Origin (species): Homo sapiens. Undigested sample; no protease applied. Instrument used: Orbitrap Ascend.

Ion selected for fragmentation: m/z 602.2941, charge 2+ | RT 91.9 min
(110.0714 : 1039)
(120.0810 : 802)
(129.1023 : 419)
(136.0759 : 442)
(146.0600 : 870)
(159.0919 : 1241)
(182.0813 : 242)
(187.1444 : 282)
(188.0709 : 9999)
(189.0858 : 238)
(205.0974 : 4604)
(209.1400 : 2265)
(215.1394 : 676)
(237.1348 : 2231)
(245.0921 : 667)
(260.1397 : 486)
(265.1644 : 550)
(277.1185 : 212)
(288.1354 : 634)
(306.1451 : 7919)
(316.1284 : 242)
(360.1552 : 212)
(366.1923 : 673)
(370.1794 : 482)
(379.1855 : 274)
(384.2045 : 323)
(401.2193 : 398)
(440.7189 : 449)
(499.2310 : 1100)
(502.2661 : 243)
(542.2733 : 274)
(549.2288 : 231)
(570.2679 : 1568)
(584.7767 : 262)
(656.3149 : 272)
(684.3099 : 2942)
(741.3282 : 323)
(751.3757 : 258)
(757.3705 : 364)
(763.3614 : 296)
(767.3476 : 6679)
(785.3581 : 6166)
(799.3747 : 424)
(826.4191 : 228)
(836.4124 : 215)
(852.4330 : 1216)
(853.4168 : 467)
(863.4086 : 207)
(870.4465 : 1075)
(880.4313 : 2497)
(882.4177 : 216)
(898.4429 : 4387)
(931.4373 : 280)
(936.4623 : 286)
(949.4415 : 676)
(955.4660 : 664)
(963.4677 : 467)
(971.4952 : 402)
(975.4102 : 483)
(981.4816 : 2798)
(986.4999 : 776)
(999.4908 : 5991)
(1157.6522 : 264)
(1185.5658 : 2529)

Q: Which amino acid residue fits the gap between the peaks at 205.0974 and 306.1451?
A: For a gap of 101.0477, the match is threonine (T), with residue mass 101.0477.

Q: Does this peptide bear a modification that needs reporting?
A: No modifications to list.

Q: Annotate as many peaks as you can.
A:
mz,ion
205.0974,y(1) +W
306.1451,y(2) +T
237.1348,b(2) +HV
384.2045,b(3) +F
499.2310,b(4) +D
570.2679,b(5) +A
684.3099,b(6) +N
785.3581,b(7) +T
898.4429,b(8) +L
999.4908,b(9) +T
288.1354,y(2)-H2O
401.2193,y(3)-H2O
502.2661,y(4)-H2O
949.4415,y(8)-H2O
366.1923,b(3)-H2O
767.3476,b(7)-H2O
880.4313,b(8)-H2O
440.7189,b(8)-H2O 2+
981.4816,b(9)-H2O
209.1400,a(2)
542.2733,a(5)
656.3149,a(6)
870.4465,a(8)
971.4952,a(9)
187.1444,int(TL-CO)
215.1394,int(TL)
110.0714,Imm-H
120.0810,Imm-F
159.0919,Imm-W

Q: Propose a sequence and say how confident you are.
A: {"HVFDANTLTW": "near certain, 99%"}

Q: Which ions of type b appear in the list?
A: b2, b3, b4, b5, b6, b7, b8 and b9.

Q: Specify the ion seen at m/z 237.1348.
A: For m/z 237.1348, the assignment is b(2): the first 2 residues (HV), charge 1+.